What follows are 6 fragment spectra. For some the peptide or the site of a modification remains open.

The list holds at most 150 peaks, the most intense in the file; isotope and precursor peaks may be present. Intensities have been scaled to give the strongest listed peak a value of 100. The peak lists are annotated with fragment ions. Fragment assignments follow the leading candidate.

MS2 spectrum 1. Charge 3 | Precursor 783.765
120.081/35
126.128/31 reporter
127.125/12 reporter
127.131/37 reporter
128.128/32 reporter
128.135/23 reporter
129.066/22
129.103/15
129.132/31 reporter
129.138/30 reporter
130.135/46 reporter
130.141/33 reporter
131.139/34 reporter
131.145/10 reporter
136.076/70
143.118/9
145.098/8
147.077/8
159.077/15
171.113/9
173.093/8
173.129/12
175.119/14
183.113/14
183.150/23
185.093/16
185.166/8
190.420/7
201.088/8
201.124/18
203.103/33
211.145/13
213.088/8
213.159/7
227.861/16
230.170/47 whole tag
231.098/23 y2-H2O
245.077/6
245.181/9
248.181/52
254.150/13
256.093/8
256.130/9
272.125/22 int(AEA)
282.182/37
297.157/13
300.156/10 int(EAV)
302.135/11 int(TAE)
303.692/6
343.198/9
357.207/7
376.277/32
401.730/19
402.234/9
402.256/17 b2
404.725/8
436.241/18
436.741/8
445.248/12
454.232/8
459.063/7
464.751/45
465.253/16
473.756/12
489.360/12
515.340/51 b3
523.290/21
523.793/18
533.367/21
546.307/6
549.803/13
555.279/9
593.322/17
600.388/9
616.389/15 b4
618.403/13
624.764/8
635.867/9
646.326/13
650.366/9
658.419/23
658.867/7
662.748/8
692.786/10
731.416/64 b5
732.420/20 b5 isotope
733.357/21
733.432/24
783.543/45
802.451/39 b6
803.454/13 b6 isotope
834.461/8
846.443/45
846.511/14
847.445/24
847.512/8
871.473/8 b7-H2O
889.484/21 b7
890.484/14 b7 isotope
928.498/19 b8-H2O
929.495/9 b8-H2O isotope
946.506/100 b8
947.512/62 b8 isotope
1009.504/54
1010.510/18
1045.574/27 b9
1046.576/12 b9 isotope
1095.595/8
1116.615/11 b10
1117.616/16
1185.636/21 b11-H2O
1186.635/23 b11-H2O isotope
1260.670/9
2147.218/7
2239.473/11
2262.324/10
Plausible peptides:
  [TMT6plex]-TAITDASGVASLLTTAEAVVTE (prob. 90%)

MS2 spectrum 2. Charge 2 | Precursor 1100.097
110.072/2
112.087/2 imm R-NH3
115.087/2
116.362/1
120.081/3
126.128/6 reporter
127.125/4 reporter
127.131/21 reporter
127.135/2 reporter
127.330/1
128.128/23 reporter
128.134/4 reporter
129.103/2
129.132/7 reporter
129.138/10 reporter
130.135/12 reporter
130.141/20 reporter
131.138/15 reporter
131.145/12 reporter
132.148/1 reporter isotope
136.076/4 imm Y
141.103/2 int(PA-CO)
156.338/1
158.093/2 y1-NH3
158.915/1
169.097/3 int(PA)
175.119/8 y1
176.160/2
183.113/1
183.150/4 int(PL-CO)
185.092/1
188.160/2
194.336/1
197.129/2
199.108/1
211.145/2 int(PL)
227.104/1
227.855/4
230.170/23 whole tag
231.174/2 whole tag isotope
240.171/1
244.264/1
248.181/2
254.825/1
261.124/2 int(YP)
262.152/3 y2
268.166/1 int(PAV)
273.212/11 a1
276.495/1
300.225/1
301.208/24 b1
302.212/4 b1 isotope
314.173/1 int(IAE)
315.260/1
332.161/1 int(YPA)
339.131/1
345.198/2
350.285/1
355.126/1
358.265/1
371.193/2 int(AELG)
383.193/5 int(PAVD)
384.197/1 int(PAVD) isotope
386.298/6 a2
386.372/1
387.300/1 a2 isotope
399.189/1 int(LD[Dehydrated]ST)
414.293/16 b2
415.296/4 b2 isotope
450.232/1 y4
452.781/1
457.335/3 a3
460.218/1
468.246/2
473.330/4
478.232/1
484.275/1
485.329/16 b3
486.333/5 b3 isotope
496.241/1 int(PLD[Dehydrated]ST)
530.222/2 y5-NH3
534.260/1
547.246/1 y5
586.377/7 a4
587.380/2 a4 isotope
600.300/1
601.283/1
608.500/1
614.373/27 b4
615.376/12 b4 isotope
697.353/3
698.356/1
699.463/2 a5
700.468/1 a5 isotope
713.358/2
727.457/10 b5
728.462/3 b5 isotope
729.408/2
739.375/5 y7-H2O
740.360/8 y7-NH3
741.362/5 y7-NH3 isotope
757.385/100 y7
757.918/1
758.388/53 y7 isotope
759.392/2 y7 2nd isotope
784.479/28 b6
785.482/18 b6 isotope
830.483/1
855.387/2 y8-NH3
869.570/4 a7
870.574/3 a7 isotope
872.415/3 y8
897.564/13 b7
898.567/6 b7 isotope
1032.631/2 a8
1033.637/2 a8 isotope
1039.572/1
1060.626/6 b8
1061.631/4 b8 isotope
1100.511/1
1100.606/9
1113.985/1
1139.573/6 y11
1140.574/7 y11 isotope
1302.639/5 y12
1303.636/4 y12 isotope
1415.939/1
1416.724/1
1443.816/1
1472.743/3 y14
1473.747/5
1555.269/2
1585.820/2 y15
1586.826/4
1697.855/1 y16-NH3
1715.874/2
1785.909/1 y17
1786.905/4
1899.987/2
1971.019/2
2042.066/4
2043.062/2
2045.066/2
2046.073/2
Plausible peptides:
  [TMT6plex]-AIAELGIYPAVDPLD[Dehydrated]STSR (prob. 90%)

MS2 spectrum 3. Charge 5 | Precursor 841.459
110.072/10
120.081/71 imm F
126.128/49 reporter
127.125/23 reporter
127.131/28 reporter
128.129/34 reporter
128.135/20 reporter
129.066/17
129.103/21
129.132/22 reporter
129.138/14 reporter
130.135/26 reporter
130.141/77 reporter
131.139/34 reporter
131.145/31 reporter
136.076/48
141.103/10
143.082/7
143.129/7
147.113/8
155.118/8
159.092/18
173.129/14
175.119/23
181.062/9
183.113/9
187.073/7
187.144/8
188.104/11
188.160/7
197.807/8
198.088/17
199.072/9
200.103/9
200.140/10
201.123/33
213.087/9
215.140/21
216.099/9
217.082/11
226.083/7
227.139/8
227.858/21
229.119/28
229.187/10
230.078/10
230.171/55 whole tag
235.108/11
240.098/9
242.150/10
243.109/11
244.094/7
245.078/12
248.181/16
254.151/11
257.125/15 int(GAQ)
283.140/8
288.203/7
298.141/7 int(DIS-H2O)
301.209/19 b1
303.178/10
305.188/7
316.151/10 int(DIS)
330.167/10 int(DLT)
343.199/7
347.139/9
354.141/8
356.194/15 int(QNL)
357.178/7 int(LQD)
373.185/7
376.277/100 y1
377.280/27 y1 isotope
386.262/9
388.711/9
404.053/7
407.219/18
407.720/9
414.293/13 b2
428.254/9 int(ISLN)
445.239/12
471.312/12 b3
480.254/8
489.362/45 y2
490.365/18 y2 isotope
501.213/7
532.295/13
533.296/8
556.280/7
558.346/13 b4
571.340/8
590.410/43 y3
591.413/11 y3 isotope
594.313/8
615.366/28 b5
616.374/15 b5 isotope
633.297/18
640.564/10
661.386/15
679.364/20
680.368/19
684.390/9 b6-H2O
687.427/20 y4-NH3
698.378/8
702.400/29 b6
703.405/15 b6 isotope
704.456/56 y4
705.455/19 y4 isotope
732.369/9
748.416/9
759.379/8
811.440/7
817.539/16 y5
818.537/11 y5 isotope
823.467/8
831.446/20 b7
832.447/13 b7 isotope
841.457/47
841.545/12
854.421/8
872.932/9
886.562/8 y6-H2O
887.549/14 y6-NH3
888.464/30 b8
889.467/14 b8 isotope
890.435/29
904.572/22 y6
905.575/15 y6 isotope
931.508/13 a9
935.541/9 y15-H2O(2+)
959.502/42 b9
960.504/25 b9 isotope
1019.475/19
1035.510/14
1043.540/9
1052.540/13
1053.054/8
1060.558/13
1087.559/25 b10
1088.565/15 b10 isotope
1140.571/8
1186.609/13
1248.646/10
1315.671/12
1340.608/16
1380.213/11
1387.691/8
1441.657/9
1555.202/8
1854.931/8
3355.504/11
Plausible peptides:
  [TMT6plex]-AIGSGSEGAQQNLQDLFRPDLTLDEAIDISLNTLK[TMT6plex] as its M+2 isotope (prob. 85%)

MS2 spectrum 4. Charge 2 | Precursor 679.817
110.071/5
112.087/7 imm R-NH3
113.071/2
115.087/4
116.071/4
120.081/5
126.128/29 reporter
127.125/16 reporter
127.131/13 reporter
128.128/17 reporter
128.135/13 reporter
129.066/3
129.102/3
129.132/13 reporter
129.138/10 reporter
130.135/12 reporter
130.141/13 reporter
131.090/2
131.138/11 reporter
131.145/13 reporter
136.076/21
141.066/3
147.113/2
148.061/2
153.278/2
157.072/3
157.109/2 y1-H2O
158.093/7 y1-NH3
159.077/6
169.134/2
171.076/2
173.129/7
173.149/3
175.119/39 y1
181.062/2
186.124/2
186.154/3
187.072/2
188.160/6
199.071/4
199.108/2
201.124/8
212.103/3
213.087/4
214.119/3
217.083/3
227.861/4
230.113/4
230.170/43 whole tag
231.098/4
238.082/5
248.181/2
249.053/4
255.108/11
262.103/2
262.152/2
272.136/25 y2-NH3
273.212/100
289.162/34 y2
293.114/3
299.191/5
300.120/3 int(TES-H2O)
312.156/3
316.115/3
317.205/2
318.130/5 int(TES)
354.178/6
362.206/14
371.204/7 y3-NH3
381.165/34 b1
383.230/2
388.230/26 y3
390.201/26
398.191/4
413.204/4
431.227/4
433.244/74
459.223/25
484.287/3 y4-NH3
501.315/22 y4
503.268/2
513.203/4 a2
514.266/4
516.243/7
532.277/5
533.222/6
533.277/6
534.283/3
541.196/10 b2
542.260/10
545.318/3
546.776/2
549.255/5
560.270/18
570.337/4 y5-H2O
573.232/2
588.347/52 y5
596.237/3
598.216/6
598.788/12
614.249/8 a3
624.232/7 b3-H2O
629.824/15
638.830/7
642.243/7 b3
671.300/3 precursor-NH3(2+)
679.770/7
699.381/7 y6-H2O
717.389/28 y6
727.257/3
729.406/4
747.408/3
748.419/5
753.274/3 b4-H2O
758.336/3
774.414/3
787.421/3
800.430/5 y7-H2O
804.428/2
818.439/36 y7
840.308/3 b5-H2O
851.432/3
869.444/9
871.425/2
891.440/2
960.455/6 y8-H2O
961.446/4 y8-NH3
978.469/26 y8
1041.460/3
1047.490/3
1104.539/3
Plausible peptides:
  [TMT6plex]-C[Trioxidation]C[Carbamidomethyl]TESLVNR (prob. 90%)

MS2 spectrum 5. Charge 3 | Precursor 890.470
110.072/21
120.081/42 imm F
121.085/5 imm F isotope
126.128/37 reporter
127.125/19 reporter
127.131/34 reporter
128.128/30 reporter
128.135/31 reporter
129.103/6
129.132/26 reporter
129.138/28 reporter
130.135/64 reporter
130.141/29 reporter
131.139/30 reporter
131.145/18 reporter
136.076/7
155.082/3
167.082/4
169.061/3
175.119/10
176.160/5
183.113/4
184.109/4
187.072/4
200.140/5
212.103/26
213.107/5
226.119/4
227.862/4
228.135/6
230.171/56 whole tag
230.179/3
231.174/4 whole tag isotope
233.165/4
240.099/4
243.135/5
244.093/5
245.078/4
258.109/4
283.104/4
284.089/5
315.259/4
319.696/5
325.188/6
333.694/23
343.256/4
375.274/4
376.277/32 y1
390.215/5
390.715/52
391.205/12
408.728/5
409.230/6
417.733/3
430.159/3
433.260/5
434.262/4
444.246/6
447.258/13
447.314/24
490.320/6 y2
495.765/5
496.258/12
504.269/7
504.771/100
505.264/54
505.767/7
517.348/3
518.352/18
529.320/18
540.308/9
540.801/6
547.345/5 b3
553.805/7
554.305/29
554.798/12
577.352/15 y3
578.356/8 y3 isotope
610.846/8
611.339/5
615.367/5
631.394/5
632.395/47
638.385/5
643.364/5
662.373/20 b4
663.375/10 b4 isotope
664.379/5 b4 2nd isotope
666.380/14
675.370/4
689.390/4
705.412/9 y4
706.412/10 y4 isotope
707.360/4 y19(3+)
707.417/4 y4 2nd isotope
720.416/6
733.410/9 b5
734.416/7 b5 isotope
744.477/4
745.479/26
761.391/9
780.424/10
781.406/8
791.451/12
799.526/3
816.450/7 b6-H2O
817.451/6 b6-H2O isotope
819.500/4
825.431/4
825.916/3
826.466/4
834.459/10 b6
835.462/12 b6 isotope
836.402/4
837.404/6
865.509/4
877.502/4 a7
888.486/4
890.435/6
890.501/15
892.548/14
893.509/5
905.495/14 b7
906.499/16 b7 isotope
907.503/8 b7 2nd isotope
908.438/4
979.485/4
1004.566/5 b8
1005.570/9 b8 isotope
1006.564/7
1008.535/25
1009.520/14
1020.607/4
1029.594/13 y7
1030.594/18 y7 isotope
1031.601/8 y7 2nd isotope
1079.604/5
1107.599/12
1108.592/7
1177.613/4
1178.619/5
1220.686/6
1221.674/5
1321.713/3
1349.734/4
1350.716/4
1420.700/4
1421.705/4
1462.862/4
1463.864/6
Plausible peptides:
  [TMT6plex]-FGLDATAVGDEGGFAPNIQSNK[TMT6plex] as its M+3 isotope (prob. 99%)

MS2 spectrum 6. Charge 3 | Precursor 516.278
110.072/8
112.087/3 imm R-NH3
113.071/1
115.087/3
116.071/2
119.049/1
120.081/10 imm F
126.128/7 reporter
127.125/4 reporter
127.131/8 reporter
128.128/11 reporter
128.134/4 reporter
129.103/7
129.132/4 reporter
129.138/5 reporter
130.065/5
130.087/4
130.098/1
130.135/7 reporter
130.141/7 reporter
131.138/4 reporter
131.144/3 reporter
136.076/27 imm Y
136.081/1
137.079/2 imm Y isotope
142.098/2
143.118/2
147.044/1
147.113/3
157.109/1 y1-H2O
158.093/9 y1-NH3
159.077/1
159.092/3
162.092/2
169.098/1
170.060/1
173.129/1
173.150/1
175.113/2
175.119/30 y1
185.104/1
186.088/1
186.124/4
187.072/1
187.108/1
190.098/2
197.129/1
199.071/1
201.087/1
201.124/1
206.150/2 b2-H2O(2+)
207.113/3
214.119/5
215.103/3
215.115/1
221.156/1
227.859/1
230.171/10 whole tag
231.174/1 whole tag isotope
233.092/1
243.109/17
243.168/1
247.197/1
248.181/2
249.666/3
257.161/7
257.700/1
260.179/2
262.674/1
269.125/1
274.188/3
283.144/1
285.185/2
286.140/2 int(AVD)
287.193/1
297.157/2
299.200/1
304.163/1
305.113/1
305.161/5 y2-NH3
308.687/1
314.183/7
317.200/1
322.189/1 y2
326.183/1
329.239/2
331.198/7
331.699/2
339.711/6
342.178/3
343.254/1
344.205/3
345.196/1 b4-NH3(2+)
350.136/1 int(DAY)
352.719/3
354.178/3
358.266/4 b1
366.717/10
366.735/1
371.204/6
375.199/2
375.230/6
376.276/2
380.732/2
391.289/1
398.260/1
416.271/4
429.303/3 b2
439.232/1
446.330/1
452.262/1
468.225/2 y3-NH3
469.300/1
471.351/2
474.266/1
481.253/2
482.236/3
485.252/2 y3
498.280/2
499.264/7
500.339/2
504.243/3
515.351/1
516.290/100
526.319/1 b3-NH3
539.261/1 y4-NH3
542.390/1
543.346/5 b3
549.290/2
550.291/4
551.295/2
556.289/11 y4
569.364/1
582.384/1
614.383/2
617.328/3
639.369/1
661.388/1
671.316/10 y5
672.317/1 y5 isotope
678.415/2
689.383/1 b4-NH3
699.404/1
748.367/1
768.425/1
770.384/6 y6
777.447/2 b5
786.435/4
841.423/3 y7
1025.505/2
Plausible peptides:
  [TMT6plex]-KANYAVDAYFR (prob. 80%)
  K[TMT6plex]ANYAVDAYFR (prob. 15%)
The fragments leave the site open.

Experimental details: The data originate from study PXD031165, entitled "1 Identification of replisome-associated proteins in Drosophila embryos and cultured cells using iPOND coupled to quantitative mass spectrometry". The sample is from Drosophila melanogaster. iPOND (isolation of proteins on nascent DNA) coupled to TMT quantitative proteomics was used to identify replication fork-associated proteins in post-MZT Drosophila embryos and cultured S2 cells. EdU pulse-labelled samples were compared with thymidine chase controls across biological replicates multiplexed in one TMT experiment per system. Sample details: extract: iPOND streptavidin pull-down of EdU-labelled nascent chromatin; multiplexed conditions: EdU pulse and thymidine chase replicates. Protein digestion was performed with trypsin. Precursors were fragmented using HCD.